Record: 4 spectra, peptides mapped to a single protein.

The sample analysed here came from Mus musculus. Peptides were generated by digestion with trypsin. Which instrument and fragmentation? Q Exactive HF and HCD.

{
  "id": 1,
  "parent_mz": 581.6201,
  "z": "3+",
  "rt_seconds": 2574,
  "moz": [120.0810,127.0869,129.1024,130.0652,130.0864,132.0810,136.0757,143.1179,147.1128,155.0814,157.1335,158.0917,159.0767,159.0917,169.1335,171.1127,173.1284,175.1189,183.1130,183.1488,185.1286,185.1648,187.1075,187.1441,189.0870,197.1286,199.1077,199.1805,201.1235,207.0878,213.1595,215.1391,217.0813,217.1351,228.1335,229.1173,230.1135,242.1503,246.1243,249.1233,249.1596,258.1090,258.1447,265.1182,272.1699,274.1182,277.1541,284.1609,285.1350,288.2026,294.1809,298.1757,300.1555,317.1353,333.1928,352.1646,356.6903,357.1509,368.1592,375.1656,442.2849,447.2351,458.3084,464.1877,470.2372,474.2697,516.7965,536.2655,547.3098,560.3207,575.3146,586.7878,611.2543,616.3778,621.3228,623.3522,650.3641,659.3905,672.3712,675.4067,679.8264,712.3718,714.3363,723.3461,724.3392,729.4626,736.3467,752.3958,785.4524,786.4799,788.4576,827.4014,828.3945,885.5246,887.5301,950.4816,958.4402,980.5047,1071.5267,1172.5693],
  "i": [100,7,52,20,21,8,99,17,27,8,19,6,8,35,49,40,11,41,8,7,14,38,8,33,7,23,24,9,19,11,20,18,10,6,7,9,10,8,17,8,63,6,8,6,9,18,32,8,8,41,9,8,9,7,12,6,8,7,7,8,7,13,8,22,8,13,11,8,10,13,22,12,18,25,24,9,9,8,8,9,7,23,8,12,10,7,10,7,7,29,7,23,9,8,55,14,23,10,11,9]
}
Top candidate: TPVSWTLMDHTGELR (almost certain, 99%)
Marked peaks:
175.1189 y1
288.2026 y2
474.2697 y4
575.3146 y5
712.3718 y6
356.6903 y6++
827.4014 y7
958.4402 y8
1071.5267 y9
536.2655 y9++
1172.5693 y10
586.7878 y10++
679.8264 y11++
723.3461 y12++
199.1077 b2
298.1757 b3
158.0917 y1-NH3
714.3363 y12-H2O++
171.1127 a2
284.1609 internal PVS
300.1555 internal GEL
375.1656 internal SWT
470.2372 internal PVSW
159.0917 Imm-W

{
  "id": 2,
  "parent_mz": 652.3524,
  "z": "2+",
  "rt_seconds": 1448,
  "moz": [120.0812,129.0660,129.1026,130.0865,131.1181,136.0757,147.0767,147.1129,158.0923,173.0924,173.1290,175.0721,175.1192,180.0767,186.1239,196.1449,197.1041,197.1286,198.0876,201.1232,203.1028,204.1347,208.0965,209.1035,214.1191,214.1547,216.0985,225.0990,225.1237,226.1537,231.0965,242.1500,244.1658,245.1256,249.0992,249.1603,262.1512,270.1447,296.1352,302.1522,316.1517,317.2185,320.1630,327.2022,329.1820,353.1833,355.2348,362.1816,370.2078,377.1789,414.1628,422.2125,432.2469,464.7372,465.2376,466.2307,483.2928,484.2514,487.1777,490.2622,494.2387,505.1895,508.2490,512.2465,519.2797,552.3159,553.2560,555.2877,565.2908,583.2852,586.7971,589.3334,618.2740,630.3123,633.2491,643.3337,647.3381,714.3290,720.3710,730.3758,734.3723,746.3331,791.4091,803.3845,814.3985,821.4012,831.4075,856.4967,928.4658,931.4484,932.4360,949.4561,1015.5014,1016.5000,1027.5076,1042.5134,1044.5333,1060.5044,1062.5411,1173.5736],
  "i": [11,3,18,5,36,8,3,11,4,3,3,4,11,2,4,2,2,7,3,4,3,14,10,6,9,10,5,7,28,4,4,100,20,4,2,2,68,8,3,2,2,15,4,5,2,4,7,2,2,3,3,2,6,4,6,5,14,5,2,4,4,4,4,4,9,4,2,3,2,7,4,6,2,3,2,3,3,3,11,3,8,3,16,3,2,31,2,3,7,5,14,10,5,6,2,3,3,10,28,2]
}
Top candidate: LQIQSSQSDLGK (highly likely, 90%)
Marked peaks:
147.1129 y1
204.1347 y2
317.2185 y3
432.2469 y4
519.2797 y5
647.3381 y6
734.3723 y7
821.4012 y8
949.4561 y9
1062.5411 y10
242.1500 b2
355.2348 b3
483.2928 b4
129.1026 y1-H2O
130.0865 y1-NH3
186.1239 y2-H2O
630.3123 y6-NH3
803.3845 y8-H2O
931.4484 y9-H2O
932.4360 y9-NH3
466.2307 y9-H2O++
1044.5333 y10-H2O
1173.5736 y11-NH3
586.7971 y11-H2O++
225.1237 b2-NH3
552.3159 b5-H2O
214.1547 a2
147.0767 internal SS-CO
175.0721 internal SS
198.0876 internal QS-H2O
216.0985 internal QS
316.1517 internal SDL
329.1820 internal IQS
370.2078 internal QIQ

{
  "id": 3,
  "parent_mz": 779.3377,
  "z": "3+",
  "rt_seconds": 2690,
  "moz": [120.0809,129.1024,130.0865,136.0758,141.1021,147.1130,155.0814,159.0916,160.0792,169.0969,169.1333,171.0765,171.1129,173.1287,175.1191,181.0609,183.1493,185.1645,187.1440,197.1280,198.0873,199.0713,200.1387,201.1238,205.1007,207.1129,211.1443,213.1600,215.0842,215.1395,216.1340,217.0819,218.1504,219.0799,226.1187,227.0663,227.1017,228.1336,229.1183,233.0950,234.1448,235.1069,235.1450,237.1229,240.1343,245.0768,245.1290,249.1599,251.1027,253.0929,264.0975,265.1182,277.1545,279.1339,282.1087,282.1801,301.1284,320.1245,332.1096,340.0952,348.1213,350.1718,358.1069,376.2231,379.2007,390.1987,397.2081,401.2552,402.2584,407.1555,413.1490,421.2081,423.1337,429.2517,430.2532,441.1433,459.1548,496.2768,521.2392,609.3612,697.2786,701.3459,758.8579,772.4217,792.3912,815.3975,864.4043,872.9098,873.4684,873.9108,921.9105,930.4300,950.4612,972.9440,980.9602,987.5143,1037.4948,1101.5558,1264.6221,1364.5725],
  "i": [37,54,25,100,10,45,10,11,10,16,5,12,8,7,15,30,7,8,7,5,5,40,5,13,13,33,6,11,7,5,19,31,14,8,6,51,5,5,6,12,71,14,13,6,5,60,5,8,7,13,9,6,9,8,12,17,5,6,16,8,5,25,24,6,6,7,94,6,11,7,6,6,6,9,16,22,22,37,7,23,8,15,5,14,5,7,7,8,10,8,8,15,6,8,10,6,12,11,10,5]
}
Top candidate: EDMTDDLDHYNNTYLVYSK (almost certain, 99%)
Marked peaks:
147.1130 y1
234.1448 y2
397.2081 y3
496.2768 y4
609.3612 y5
772.4217 y6
873.4684 y7
987.5143 y8
1101.5558 y9
1264.6221 y10
701.3459 y11++
758.8579 y12++
815.3975 y13++
872.9098 y14++
930.4300 y15++
245.0768 b2
129.1024 y1-H2O
130.0865 y1-NH3
216.1340 y2-H2O
379.2007 y3-H2O
864.4043 y14-NH3++
921.9105 y15-NH3++
227.0663 b2-H2O
358.1069 b3-H2O
459.1548 b4-H2O
217.0819 a2
348.1213 a3
185.1645 internal LV-CO
201.1238 internal DL-CO
205.1007 internal MT-CO
213.1600 internal LV
215.0842 internal MT-H2O
229.1183 internal DL
233.0950 internal MT
237.1229 internal TY-CO
249.1599 internal YL-CO
251.1027 internal YS
253.0929 internal DH
265.1182 internal TY
277.1545 internal YL
301.1284 internal HY
332.1096 internal TDD
350.1718 internal VYS
376.2231 internal YLV
136.0758 Imm-Y

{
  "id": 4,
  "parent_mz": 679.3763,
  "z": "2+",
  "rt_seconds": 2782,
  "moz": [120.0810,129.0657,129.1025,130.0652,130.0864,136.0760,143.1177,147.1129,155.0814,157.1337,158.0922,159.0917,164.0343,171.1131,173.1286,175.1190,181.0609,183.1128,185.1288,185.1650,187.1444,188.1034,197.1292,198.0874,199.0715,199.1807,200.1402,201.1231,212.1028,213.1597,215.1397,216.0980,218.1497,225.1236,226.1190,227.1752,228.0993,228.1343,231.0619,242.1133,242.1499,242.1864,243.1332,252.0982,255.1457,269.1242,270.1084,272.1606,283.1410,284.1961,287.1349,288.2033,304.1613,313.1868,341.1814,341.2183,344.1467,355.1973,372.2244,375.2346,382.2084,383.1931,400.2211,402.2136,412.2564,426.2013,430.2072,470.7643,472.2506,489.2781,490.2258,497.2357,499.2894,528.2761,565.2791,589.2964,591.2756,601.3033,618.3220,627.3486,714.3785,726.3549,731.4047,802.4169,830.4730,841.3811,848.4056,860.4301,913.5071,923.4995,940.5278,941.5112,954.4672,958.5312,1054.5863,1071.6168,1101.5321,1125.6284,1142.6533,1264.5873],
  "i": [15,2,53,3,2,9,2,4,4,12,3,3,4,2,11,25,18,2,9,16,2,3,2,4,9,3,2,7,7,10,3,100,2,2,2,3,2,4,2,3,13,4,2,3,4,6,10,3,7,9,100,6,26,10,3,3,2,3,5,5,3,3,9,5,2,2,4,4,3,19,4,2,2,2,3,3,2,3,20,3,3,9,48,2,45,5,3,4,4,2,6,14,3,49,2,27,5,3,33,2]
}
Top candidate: SQALQVLENSLR (almost certain, 99%)
Marked peaks:
175.1190 y1
288.2033 y2
375.2346 y3
489.2781 y4
618.3220 y5
731.4047 y6
830.4730 y7
958.5312 y8
1071.6168 y9
1142.6533 y10
216.0980 b2
287.1349 b3
400.2211 b4
528.2761 b5
627.3486 b6
158.0922 y1-NH3
472.2506 y4-NH3
714.3785 y6-NH3
940.5278 y8-H2O
941.5112 y8-NH3
470.7643 y8-H2O++
1054.5863 y9-NH3
1125.6284 y10-NH3
198.0874 b2-H2O
199.0715 b2-NH3
269.1242 b3-H2O
270.1084 b3-NH3
382.2084 b4-H2O
383.1931 b4-NH3
188.1034 a2
372.2244 a4
157.1337 internal AL-CO
173.1286 internal SL-CO
183.1128 internal SL-H2O
185.1288 internal AL
185.1650 internal VL-CO
200.1402 internal QV-CO
201.1231 internal SL
213.1597 internal VL
215.1397 internal LE-CO
225.1236 internal LE-H2O
228.1343 internal QV
242.1499 internal LQ
243.1332 internal LE
313.1868 internal QAL
341.2183 internal LQV
412.2564 internal ALQV

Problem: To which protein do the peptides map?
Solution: Glycine N-acyltransferase-like protein Keg1 (Keg1, Q9DCY0).

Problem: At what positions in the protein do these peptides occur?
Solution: SQALQVLENSLR (7-18), EDMTDDLDHYNNTYLVYSK (62-80), LQIQSSQSDLGK (101-112), TPVSWTLMDHTGELR (214-228).

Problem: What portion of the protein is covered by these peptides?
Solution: Coverage 20% (58/295 residues).